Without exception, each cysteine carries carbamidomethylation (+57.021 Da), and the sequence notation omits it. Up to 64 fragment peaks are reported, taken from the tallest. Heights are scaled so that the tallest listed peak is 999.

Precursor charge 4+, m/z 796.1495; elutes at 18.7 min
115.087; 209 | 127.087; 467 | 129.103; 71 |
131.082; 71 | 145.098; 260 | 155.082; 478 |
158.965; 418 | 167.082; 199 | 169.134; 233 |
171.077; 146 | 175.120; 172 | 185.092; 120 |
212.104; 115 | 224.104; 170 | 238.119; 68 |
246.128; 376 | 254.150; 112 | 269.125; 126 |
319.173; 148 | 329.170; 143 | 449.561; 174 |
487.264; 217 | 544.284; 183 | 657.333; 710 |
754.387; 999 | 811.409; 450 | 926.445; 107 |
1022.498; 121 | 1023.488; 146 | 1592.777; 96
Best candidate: none found

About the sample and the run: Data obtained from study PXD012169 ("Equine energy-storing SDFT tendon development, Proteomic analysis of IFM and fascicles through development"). Source species: Equus caballus. Experimental condition: material: superficial digital flexor tendon interfascicular matrix; time: 0-1 month. The sample was digested using trypsin. Measured on Q Exactive.